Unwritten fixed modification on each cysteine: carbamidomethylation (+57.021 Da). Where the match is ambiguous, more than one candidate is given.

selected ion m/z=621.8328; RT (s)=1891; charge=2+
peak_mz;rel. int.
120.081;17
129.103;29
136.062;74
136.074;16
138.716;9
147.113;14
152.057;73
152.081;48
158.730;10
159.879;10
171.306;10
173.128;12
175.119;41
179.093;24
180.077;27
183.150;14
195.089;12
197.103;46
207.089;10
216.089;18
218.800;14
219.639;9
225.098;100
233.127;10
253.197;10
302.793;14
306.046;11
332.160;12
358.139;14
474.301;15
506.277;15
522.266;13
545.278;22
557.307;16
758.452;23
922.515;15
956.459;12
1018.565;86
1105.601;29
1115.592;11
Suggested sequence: HSPYANVVVTR
P(correct): 0.99
Elemental formula: C55H87N17O16; Monoisotopic mass: 1241.6517 Da; Precursor mass error: -0.5 ppm; Cleavages seen: 5 of 10; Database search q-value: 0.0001; Organism: Proteus mirabilis; Observed mass: 1241.651 Da
Marked peaks: 136.074 (imm(Y)); 175.119 (y1); 197.103 (a2); 207.089 (b2-H2O); 225.098 (b2); 332.160 (PYA internal); 474.301 (y4); 758.452 (y7); 1018.565 (y9); 1105.601 (y10)

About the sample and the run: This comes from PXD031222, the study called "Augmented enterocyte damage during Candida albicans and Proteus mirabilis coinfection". Organisms in this study: Candida albicans and Proteus mirabilis HI4320. Experimental condition: strain: HI4320; medium: KBM cell culture medium; treatment: none (unconditioned medium); time: 5 h. The digest was prepared with trypsin. Run on Q Exactive HF.